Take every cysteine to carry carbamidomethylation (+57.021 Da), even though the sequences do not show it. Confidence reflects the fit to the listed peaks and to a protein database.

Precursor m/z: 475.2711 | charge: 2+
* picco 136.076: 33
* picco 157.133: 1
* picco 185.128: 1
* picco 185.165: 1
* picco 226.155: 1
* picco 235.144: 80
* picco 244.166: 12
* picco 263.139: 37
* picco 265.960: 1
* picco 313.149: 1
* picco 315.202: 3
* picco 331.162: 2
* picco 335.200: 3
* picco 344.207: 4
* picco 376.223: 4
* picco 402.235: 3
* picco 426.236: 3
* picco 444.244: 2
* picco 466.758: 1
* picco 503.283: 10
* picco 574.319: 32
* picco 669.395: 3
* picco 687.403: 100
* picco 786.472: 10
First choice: YVIATSAPK
Estimated confidence: 99%
Competing matches: -
PTMs: none | Molecular formula: C44H72N10O13 | Theoretical neutral mass: 948.5280 Da | Precursor error: -0.4 ppm | Intensity explained: 97% | Bond coverage: 7 of 8 | Stretches of unproven order: P8-K9
Assignments:
- Y immonium, 136.076
- int IA-CO, 157.133
- int IA, 185.128
- y2-H2O, 226.155
- a2, 235.144
- y2, 244.166
- b2, 263.139
- y3, 315.202
- int ATSA, 331.162
- y7-H2O++, 335.200
- y7++, 344.207
- b3, 376.223
- y4, 402.235
- parent-NH3++, 466.758
- y5, 503.283
- y6, 574.319
- y7-H2O, 669.395
- y7, 687.403
- y8, 786.472

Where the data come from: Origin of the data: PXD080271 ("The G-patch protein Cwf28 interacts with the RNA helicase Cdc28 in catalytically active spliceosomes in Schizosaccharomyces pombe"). The sample under study is from Schizosaccharomyces pombe. Proteins were digested with trypsin. Acquisition details: instrument LTQ Orbitrap Elite, fragmentation HCD.